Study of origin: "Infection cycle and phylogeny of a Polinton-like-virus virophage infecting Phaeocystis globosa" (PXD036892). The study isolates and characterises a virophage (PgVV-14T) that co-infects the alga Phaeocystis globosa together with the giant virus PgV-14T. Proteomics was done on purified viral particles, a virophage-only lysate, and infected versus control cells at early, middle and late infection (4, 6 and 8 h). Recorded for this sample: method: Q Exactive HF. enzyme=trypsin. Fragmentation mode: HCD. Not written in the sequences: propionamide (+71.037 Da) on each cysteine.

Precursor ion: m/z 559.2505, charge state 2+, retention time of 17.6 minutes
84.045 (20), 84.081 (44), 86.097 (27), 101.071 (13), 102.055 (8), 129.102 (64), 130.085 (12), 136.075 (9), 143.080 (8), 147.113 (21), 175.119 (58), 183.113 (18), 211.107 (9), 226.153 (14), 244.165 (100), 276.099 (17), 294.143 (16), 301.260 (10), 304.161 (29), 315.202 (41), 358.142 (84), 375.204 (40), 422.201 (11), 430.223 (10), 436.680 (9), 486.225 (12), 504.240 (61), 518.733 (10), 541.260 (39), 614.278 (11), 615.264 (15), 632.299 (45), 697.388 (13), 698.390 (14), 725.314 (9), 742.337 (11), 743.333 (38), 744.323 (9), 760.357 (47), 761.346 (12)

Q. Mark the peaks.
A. y1 +R (175.119) | y2 +E (304.161) | y4 +EA (504.240) | y5 +Q (632.299) | y6 +Q (760.357) | b2 +[Gln->pyro-Glu]-QV (211.107) | b3 +M[Oxidation] (358.142) | y4-H2O (486.225) | y6-NH3 (743.333) | b3-CH4SO (294.143) | b4-CH4SO (422.201) | a1 (84.045) | a2 (183.113) | int M[Oxidation]Q (276.099) | imm(Q) (101.071) | imm(E) (102.055)

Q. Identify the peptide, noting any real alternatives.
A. {"[Gln->pyro-Glu]-QVM[Oxidation]QQEAER": "very high, 99%"}